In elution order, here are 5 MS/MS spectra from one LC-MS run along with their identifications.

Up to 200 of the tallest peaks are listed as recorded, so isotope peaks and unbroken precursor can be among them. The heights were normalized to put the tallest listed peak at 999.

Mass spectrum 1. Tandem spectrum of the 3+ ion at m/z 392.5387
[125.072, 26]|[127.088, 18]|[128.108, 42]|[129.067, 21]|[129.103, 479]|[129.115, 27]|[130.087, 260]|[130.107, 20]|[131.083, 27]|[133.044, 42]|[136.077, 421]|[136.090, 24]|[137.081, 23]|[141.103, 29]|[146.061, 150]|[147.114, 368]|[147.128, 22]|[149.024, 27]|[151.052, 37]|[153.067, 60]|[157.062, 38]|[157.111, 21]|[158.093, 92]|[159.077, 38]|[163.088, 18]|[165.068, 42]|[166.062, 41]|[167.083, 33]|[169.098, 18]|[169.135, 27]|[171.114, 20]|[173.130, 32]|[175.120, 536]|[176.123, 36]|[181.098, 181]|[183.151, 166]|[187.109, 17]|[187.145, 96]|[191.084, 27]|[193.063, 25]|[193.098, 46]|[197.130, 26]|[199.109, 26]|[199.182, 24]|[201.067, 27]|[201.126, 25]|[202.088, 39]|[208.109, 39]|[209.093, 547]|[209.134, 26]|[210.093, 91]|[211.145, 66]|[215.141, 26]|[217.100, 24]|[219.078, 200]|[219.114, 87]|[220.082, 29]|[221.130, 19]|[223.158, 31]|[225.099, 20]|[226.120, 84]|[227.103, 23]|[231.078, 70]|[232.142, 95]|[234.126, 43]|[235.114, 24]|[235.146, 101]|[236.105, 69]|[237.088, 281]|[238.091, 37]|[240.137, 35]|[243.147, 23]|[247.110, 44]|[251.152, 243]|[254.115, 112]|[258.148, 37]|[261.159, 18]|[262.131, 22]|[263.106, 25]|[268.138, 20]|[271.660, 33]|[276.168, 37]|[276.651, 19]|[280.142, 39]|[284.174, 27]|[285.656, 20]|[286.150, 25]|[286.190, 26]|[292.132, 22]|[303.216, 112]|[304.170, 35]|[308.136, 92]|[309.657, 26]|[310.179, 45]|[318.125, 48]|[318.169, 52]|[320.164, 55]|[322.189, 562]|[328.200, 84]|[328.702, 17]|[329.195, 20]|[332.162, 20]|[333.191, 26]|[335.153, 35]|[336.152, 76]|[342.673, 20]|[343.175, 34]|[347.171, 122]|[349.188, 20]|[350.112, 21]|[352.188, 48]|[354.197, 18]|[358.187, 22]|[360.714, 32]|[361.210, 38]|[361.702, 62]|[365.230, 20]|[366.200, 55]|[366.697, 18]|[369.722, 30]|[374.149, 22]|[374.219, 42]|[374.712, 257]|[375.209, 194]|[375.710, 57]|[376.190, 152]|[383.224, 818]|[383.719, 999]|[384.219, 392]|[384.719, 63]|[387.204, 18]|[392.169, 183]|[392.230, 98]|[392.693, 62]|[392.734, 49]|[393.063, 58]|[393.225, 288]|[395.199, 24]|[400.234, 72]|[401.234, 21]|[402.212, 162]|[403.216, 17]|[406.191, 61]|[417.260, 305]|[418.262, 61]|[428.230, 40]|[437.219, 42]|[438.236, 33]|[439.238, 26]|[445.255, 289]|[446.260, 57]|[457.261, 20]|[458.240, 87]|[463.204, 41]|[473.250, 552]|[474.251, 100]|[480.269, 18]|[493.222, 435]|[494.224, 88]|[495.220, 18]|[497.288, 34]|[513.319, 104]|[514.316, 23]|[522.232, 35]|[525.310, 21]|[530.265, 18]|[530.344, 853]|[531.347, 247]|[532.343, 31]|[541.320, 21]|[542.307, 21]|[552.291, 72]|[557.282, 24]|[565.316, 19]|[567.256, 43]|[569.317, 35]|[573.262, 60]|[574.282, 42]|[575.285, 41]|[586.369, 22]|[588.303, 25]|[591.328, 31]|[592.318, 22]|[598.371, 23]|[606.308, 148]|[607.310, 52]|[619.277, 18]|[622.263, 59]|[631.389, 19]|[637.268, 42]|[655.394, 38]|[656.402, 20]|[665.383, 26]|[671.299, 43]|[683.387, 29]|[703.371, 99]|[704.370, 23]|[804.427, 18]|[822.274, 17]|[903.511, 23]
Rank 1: RSTGAPLSAC(cam)R (confidence 99%)
Modified residues: carbamidomethylation on C10; Precursor mass error: +5.6 ppm; Neutral mass: 1174.594 Da
Assignments: 129.115 (a1), 133.044 (imm(C(cam))), 157.111 (y1-18), 158.093 (y1-17), 175.120 (y1), 176.123 (y1 iso1), 193.098 (b4-17^2), 276.651 (b6-18^2), 285.656 (b6^2), 318.125 (y2-17), 333.191 (b7-18^2), 335.153 (y2), 343.175 (y6-18^2), 352.188 (y6^2), 374.219 (a4), 402.212 (b4), 403.216 (b4 iso1), 406.191 (y3), 445.255 (a5), 446.260 (a5 iso1), 473.250 (b5), 474.251 (b5 iso1), 493.222 (y4), 494.224 (y4 iso1), 552.291 (b6-18), 588.303 (y5-18), 606.308 (y5), 607.310 (y5 iso1), 655.394 (a7), 656.402 (a7 iso1), 665.383 (b7-18), 683.387 (b7)

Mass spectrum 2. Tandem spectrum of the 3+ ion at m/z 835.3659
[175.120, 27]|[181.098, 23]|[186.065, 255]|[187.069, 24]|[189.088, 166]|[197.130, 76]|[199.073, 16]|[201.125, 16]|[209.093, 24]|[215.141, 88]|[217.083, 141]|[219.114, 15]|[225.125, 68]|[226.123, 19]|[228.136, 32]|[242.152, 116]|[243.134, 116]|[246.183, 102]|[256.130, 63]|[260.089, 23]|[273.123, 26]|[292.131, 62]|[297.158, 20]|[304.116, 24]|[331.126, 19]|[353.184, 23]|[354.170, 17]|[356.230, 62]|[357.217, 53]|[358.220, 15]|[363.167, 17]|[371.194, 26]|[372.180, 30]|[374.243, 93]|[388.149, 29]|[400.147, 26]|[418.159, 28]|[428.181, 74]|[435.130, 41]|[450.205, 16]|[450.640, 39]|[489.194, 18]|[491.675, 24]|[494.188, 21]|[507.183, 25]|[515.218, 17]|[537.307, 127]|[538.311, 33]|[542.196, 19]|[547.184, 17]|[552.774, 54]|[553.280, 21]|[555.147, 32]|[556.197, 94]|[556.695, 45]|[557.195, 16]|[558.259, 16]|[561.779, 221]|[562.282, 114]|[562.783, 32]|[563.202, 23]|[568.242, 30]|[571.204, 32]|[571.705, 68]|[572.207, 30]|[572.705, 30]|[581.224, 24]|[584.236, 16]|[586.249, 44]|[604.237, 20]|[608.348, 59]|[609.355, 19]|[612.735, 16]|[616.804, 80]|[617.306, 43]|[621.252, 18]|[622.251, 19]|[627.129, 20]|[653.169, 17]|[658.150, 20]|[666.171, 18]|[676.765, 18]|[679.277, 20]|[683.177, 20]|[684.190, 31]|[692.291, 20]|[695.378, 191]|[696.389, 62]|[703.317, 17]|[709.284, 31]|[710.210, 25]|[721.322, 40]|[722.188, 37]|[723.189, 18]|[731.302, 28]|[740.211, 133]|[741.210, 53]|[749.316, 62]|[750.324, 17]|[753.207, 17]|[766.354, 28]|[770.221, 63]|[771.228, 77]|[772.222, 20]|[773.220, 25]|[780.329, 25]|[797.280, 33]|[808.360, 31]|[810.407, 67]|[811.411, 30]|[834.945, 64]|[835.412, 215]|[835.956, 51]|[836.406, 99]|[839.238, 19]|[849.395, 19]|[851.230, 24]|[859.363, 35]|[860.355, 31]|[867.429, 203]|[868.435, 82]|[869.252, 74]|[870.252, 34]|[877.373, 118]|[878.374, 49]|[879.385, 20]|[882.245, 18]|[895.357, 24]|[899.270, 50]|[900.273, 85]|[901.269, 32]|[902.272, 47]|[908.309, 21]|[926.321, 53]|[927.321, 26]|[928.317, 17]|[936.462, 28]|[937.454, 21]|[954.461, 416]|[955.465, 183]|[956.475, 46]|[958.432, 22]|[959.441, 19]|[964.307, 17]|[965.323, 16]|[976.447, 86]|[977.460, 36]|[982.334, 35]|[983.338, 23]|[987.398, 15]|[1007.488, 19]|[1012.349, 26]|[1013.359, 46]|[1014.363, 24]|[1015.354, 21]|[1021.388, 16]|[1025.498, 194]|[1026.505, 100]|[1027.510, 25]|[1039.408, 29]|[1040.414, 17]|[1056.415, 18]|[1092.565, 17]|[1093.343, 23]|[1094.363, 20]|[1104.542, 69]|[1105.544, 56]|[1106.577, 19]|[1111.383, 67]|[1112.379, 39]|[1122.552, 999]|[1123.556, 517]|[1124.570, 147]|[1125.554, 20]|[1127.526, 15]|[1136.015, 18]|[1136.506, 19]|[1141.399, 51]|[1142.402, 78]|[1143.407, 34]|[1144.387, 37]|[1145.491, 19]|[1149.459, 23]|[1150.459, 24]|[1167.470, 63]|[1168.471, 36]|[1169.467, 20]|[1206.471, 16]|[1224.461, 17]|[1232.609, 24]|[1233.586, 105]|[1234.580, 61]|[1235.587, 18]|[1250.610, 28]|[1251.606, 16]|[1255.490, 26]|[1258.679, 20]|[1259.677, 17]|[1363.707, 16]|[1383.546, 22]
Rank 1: SESGQDLEIEIQPASGDSAYQVK + an iron(III) ion in place of three protons (+52.911 Da) (site open) (confidence 90%)
Neutral mass: 2503.076 Da
Assignments: 189.088 (a2), 199.073 (b2-18), 215.141 (internal LE-28), 217.083 (b2), 225.125 (internal LE-18), 226.123 (internal QP), 228.136 (internal QV), 242.152 (internal IQ), 243.134 (internal LE), 246.183 (y2), 256.130 (internal PAS), 260.089 (internal SGD), 273.123 (internal SGQ), 292.131 (internal YQ), 297.158 (internal QPA), 304.116 (b3), 331.126 (internal ASGD), 353.184 (internal EIQ-18), 354.170 (internal EIE-18), 356.230 (y3-18), 357.217 (y3-17), 358.220 (y3-17 iso1), 363.167 (internal AYQ), 371.194 (internal EIQ), 372.180 (internal EIE), 374.243 (y3), 428.181 (internal PASGD), 450.205 (internal SAYQ), 489.194 (b5), 537.307 (y4), 538.311 (y4 iso1), 552.774 (y11-18^2), 553.280 (y11-18^2 iso1), 561.779 (y11^2), 562.282 (y11^2 iso1), 562.783 (y11^2 iso2), 608.348 (y5), 609.355 (y5 iso1), 616.804 (y12-18^2), 617.306 (y12-18^2 iso1), 695.378 (y6), 770.221 (b7), 810.407 (y7), 811.411 (y7 iso1), 867.429 (y8), 868.435 (y8 iso1), 882.245 (b8-17), 899.270 (b8), 954.461 (y9), 955.465 (y9 iso1), 956.475 (y9 iso2), 1007.488 (y10-18), 1012.349 (b9), 1025.498 (y10), 1026.505 (y10 iso1), 1027.510 (y10 iso2), 1104.542 (y11-18), 1105.544 (y11-18 iso1), 1122.552 (y11), 1123.556 (y11 iso1), 1141.399 (b10), 1232.609 (y12-18), 1233.586 (y12-17), 1234.580 (y12-17 iso1), 1235.587 (y12-17 iso2), 1250.610 (y12), 1251.606 (y12 iso1), 1363.707 (y13)

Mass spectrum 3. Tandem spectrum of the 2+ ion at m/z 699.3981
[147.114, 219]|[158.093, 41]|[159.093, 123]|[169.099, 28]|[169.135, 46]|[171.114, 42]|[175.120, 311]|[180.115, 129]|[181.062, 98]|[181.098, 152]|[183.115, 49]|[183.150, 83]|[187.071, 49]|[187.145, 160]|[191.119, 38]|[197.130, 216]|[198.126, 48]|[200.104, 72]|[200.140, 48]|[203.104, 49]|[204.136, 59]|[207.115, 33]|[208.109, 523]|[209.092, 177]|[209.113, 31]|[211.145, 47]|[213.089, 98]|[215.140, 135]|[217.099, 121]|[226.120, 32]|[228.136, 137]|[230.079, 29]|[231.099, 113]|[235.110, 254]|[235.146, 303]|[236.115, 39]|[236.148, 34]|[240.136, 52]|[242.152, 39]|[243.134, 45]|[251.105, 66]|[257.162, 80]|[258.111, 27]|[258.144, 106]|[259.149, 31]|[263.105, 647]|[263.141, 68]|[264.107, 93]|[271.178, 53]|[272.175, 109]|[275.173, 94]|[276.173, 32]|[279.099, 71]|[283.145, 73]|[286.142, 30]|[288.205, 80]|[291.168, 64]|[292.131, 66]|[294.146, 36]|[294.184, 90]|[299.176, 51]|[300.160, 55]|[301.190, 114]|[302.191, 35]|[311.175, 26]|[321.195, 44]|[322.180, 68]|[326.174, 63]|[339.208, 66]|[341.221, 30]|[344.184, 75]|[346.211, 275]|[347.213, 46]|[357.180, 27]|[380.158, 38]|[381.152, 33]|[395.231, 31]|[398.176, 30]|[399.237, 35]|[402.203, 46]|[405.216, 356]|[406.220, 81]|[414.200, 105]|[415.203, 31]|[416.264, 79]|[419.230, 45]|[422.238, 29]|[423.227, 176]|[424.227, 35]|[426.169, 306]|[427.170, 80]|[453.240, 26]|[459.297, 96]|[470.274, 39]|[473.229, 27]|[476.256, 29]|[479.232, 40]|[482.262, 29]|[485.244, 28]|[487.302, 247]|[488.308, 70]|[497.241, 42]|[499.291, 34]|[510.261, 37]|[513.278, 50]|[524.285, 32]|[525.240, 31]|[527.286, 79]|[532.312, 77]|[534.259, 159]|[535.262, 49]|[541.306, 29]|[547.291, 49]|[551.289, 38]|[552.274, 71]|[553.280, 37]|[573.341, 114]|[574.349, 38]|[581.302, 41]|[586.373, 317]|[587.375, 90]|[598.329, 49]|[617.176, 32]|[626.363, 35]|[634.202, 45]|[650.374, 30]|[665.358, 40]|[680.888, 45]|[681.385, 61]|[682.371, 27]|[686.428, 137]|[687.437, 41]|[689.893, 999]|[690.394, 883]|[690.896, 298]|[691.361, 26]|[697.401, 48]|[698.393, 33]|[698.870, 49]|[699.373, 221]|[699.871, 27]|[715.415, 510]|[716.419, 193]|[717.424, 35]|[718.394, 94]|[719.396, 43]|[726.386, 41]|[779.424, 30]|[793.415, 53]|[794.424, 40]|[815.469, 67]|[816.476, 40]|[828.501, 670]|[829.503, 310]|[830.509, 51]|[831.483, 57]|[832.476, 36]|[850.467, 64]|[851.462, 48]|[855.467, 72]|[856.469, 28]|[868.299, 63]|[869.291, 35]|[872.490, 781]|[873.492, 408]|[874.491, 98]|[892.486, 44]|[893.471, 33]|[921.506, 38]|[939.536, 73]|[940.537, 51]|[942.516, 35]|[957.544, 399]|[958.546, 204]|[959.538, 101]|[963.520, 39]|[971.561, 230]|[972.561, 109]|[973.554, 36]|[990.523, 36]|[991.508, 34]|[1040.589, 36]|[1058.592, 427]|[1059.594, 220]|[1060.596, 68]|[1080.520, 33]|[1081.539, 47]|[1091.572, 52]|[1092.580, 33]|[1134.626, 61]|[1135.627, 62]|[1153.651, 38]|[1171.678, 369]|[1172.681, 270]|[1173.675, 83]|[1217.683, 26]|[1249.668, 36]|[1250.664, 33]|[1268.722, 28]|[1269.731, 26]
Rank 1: QPLTELEVAQLR at M+1 (confidence 99%)
Modified residues: none; Neutral mass: 1396.782 Da (M+1 peak)
Assignments: 158.093 (y1-17), 171.114 (internal VA), 175.120 (y1), 183.150 (internal PL-28), 187.145 (internal LT-28), 197.130 (internal LT-18), 198.126 (a2), 200.104 (internal AQ), 203.104 (internal TE-28), 208.109 (b2-18), 209.092 (b2-17), 209.113 (b2-18 iso1), 211.145 (internal PL), 213.089 (internal TE-18), 215.140 (internal LT), 226.120 (b2), 231.099 (internal TE), 242.152 (internal QL), 243.134 (internal EL), 271.178 (y2-17), 288.205 (y2), 299.176 (internal VAQ), 300.160 (internal EVA), 321.195 (b3-18), 322.180 (b3-17), 326.174 (internal LTE-18), 339.208 (b3), 344.184 (internal LTE), 399.237 (y3-17), 416.264 (y3), 423.227 (b4-17), 424.227 (b4-17 iso1), 470.274 (y4-17), 473.229 (internal TELE), 487.302 (y4), 488.308 (y4 iso1), 551.289 (b5-18), 552.274 (b5-17), 553.280 (b5-17 iso1), 586.373 (y5), 587.375 (y5 iso1), 665.358 (b6-17), 689.893 (parent-18^2), 690.394 (parent-18^2 iso1), 690.896 (parent-18^2 iso2), 697.401 (y6-18), 715.415 (y6), 716.419 (y6 iso1), 717.424 (y6 iso2), 793.415 (b7-18), 794.424 (b7-18 iso1), 828.501 (y7), 829.503 (y7 iso1), 830.509 (y7 iso2), 892.486 (b8-18), 893.471 (b8-17), 939.536 (y8-18), 940.537 (y8-18 iso1), 957.544 (y8), 958.546 (y8 iso1), 963.520 (b9-18), 1040.589 (y9-18), 1058.592 (y9), 1059.594 (y9 iso1), 1060.596 (y9 iso2), 1091.572 (b10-18), 1092.580 (b10-18 iso1), 1171.678 (y10), 1172.681 (y10 iso1), 1173.675 (y10 iso2), 1268.722 (y11), 1269.731 (y11 iso1)

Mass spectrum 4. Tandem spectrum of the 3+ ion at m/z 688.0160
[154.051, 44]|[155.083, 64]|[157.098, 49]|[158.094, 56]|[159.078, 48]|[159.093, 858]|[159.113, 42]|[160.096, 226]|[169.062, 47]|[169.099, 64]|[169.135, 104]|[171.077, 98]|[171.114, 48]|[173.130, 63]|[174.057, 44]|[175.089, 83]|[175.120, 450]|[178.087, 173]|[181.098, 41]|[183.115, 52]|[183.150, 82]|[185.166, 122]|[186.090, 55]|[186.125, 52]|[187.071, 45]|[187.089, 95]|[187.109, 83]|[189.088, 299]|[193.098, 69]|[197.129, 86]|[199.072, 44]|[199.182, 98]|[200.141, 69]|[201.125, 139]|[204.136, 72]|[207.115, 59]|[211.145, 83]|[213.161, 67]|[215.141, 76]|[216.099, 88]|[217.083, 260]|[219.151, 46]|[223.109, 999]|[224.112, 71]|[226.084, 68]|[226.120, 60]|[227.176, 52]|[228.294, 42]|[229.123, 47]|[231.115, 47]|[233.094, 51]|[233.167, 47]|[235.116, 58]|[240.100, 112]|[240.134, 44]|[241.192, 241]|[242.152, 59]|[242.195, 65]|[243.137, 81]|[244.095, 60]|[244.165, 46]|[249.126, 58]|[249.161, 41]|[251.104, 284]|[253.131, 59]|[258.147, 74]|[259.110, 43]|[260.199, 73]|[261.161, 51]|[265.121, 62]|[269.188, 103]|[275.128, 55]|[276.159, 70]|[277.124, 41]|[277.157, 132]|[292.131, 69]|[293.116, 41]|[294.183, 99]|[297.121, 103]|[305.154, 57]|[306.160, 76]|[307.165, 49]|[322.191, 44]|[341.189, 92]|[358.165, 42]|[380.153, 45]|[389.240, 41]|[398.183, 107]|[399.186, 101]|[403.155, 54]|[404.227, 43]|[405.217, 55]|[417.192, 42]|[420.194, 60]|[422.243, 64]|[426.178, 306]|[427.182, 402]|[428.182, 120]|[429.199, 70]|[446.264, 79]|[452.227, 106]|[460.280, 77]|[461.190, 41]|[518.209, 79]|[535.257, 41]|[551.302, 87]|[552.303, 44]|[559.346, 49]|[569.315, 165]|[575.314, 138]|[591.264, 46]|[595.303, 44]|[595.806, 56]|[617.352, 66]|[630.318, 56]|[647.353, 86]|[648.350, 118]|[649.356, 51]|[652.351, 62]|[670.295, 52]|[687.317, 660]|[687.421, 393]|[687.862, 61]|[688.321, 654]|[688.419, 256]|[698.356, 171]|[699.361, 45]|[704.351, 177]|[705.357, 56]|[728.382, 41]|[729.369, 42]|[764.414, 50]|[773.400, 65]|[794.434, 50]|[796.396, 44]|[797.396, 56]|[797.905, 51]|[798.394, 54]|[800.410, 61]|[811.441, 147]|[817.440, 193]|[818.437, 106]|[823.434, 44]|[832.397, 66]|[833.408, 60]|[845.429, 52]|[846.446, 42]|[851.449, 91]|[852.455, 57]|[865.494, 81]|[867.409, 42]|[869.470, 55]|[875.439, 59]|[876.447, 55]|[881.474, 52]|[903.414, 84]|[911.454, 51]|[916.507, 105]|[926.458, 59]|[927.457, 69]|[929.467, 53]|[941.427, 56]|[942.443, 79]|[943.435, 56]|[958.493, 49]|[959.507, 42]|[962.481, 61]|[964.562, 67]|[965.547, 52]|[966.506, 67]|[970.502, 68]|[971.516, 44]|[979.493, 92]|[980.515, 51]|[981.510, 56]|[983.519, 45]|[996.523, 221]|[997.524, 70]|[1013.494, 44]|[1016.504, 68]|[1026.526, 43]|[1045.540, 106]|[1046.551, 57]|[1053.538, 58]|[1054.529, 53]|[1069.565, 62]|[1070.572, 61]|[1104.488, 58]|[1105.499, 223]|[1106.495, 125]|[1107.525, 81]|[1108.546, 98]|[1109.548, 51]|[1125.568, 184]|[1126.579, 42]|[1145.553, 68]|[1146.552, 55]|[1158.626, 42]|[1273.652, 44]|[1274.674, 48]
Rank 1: SEEGLSGKDIEVIEDALEK at M+1 (confidence 99%)
Modified residues: none; Neutral mass: 2061.026 Da (M+1 peak)
Assignments: 189.088 (a2), 199.072 (b2-18), 217.083 (b2), 258.147 (y2-18), 276.159 (y2), 389.240 (y3), 403.155 (b4), 460.280 (y4), 575.314 (y5), 704.351 (y6), 705.357 (y6 iso1), 764.414 (y14-18^2), 773.400 (y14^2), 800.410 (y7-17), 817.440 (y7), 818.437 (y7 iso1), 903.414 (b9), 916.507 (y8), 1016.504 (b10), 1045.540 (y9), 1046.551 (y9 iso1), 1145.553 (b11), 1146.552 (b11 iso1), 1158.626 (y10), 1273.652 (y11)

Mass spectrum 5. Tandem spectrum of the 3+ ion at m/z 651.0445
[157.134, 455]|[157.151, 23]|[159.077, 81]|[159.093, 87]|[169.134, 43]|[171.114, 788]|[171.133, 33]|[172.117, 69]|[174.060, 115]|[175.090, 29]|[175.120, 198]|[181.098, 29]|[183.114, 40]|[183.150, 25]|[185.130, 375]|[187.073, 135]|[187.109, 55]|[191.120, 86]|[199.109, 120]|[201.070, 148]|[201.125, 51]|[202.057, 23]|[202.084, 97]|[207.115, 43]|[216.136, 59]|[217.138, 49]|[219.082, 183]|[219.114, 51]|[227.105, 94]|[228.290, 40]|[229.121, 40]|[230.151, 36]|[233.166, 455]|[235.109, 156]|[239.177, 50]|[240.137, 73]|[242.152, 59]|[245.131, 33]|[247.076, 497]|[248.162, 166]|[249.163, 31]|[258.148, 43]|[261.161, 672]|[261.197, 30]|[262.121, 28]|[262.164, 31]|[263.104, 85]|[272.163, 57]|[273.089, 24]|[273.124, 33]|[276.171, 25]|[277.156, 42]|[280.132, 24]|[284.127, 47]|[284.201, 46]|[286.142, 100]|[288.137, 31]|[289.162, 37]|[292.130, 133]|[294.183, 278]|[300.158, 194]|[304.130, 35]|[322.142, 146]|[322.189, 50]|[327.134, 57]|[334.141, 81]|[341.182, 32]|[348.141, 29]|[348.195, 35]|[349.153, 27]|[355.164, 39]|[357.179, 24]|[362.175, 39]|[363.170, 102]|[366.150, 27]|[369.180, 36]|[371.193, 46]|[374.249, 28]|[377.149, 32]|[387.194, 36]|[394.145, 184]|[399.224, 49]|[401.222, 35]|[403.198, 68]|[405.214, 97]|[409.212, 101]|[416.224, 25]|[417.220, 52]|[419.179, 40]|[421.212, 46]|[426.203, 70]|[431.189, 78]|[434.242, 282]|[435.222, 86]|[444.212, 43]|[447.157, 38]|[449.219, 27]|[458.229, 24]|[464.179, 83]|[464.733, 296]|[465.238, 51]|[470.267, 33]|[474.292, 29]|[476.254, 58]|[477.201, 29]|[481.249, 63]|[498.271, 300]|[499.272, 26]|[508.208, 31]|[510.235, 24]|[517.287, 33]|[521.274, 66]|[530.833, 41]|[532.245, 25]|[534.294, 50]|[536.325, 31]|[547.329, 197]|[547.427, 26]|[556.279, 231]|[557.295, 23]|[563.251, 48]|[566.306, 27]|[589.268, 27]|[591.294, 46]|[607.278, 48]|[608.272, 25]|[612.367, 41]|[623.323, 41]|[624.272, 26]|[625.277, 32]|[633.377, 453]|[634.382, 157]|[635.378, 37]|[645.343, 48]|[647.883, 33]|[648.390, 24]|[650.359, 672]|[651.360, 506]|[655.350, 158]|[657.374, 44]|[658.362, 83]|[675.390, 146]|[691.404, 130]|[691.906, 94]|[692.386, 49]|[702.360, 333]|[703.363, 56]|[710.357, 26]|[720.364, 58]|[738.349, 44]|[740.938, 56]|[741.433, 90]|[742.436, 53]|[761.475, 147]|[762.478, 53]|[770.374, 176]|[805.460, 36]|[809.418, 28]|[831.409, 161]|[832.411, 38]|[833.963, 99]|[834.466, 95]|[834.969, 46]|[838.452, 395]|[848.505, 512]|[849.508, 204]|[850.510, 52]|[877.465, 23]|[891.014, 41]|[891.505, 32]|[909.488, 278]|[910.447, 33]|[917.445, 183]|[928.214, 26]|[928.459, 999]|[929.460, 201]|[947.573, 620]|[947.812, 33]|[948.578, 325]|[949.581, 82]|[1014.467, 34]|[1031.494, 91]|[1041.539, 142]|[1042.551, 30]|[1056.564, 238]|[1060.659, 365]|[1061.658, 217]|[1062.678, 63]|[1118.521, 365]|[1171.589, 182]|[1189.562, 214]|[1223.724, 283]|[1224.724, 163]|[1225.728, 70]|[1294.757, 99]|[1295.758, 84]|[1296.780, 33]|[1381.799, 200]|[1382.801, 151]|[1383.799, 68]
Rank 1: VALGEVSAYIVSKPTIFR at M+1 (confidence 99%)
Modified residues: none; Neutral mass: 1950.112 Da (M+1 peak)
Assignments: 171.114 (b2), 172.117 (b2 iso1), 175.120 (y1), 240.137 (internal VSA-18), 242.152 (internal ALG), 258.148 (internal VSA), 284.201 (b3), 286.142 (internal GEV), 300.158 (internal LGE), 304.130 (internal SAY-18), 322.142 (internal SAY), 322.189 (y2), 348.195 (internal AYI), 371.193 (internal ALGE), 399.224 (internal LGEV), 421.212 (internal VSAY), 470.267 (b5), 474.292 (y8^2), 530.833 (y9^2), 536.325 (y4), 612.367 (y10^2), 633.377 (y5), 634.382 (y5 iso1), 647.883 (y11^2), 648.390 (y11^2 iso1), 691.404 (y12^2), 691.906 (y12^2 iso1), 740.938 (y13^2), 741.433 (y13^2 iso1), 761.475 (y6), 762.478 (y6 iso1), 805.460 (y14^2), 833.963 (y15^2), 834.466 (y15^2 iso1), 834.969 (y15^2 iso2), 848.505 (y7), 849.508 (y7 iso1), 850.510 (y7 iso2), 947.573 (y8), 948.578 (y8 iso1), 949.581 (y8 iso2), 1060.659 (y9), 1061.658 (y9 iso1), 1223.724 (y10), 1224.724 (y10 iso1), 1225.728 (y10 iso2), 1294.757 (y11), 1295.758 (y11 iso1), 1381.799 (y12), 1382.801 (y12 iso1), 1383.799 (y12 iso2)

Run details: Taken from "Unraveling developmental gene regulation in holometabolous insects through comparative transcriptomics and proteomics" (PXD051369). Source organism: Bombyx mori. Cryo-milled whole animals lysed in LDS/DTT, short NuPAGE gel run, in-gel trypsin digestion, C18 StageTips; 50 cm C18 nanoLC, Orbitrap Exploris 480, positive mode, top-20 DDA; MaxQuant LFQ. The sample: material: whole animal; time: egg, freshly laid (white); stage: egg. The protease here was trypsin. The spectra come from Orbitrap Exploris 480, and fragmentation was by HCD.